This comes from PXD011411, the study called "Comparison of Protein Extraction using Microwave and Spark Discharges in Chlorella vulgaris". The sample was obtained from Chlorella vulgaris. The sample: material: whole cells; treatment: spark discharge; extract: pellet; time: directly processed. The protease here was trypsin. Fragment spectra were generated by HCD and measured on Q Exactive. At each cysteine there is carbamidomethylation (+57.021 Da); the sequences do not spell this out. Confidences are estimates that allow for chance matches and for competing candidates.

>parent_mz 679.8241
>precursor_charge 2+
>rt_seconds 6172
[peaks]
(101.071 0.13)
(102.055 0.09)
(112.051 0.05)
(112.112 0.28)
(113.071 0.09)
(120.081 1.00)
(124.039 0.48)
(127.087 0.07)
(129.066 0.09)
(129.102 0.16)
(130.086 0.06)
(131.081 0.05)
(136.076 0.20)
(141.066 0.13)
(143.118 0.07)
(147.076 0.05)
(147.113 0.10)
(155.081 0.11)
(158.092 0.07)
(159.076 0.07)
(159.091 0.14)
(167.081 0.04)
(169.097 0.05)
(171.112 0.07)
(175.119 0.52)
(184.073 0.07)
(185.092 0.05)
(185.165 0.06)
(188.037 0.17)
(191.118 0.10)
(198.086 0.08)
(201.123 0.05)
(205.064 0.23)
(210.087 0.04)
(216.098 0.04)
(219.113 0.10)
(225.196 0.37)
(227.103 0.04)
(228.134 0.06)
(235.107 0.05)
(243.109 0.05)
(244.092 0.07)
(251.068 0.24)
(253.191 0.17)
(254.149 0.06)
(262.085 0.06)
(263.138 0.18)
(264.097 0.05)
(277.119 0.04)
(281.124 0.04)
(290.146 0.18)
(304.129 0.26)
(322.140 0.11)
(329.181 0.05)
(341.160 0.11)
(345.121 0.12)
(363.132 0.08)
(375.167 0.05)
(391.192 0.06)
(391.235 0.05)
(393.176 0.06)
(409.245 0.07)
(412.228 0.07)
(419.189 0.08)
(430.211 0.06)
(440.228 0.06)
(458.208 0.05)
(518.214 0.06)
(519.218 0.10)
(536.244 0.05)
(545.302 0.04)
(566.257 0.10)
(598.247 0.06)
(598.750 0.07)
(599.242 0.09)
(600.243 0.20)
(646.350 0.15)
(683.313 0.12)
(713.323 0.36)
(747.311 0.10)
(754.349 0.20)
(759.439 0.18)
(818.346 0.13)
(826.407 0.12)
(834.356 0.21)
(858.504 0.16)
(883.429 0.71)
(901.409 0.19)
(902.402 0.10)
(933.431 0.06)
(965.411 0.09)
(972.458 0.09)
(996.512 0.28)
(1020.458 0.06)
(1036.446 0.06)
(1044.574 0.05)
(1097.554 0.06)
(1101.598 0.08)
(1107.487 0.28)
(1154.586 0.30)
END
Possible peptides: {"GM[Oxidation]GTIGIFFEDR": "high, 99%"}
Mods: oxidation on M2 | Theoretical neutral mass: 1357.6336 Da | Mass error: +0.0 ppm | Explained intensity: 36% | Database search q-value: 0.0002 | Precursor neutral mass: 1357.634 Da
Fragment annotation: 175.119 y1; 290.146 y2; 419.189 y3; 566.257 y4; 713.323 y5; 826.407 y6; 883.429 y7; 996.512 y8; 1097.554 y9; 1154.586 y10; 205.064 b2; 262.085 b3; 363.132 b4; 158.092 y1-NH3; 141.066 b2-CH4SO; 198.086 b3-CH4SO; 345.121 b4-H2O; 458.208 b5-H2O; 329.181 GTIG internal; 102.055 imm E; 120.081 imm F